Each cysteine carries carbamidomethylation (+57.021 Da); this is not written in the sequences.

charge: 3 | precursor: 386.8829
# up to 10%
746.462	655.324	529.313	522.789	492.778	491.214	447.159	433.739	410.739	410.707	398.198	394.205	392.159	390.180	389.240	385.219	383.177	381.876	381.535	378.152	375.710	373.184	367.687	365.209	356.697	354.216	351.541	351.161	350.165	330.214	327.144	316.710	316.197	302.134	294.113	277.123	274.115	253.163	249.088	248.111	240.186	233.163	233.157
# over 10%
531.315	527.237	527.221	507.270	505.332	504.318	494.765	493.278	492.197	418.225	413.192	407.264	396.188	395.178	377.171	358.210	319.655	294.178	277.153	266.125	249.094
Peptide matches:
  HQFNKPLFK - almost certain, 99%
Formula: C56H83N15O12
Monoisotopic mass: 1157.6346 Da
Mass error: -6.6 ppm
Intensity explained: 55%
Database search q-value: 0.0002
From protein: Crotonobetainyl-CoA reductase (NEF87_003131, A0ABY6HW85)
Location: 297-305
Taxon: Candidatus Lokiarchaeum
Assignments:
248.11  b(2)-18
249.09  b(2)-17
266.13  b(2)
277.15  y(2)-17
294.18  y(2)
316.71  y(5)(2+)
319.66  b(5)-17(2+)
358.21  int PLF
367.69  b(6)-18(2+)
395.18  b(3)-18
407.26  y(3)
413.19  b(3)
504.32  y(4)
527.24  b(4)
655.32  b(5)
746.46  y(6)

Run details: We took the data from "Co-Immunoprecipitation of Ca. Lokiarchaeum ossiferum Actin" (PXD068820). In terms of species, the sample is from Candidatus Lokiarchaeum ossiferum. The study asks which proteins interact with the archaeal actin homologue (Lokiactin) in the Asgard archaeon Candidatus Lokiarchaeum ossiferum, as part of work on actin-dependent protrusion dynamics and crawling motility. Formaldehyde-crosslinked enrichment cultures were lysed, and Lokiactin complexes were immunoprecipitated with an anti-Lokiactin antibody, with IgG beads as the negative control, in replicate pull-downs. Sample details: material: formaldehyde-crosslinked cell lysate; treatment: anti-Lokiactin antibody pull-down; extract: immunoprecipitation, on-bead digest. The peptides come from proteins digested with trypsin. What were the spectra measured on? timsTOF HT.